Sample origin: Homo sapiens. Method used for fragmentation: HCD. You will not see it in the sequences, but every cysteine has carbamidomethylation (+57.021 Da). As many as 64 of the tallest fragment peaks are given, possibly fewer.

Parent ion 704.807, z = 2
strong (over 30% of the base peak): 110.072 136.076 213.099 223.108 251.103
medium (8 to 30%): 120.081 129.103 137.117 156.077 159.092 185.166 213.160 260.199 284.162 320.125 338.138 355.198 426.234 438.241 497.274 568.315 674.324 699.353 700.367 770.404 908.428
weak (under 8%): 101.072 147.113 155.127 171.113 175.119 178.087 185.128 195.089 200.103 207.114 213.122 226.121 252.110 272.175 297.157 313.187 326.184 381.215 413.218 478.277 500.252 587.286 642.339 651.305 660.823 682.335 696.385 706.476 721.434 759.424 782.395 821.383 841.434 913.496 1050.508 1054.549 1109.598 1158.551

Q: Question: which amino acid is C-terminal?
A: Residue: histidine (H).

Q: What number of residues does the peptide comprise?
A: 13 residues.

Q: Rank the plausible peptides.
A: SYSYSFSSSSIGH
Match confidence: 99%

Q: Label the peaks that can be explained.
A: 156.08: y1+ +H | 213.10: y2+ +G | 326.18: y3+ +I | 413.22: y4+ +S | 500.25: y5+ +S | 587.29: y6+ +S | 674.32: y7+ +S | 821.38: y8+ +F | 908.43: y9+ +S | 251.10: b2+ +SY | 338.14: b3+ +S | 195.09: y2-H2O+ | 320.13: b3-H2O+ | 223.11: a2+ | 171.11: IG internal | 110.07: imm H | 120.08: imm F | 136.08: imm Y

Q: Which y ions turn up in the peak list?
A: y1, y2, y3, y4, y5, y6, y7, y8 and y9.

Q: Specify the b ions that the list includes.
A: b2 and b3.

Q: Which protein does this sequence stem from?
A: Desmoplakin (DSP, P15924), residues 2859 to 2871.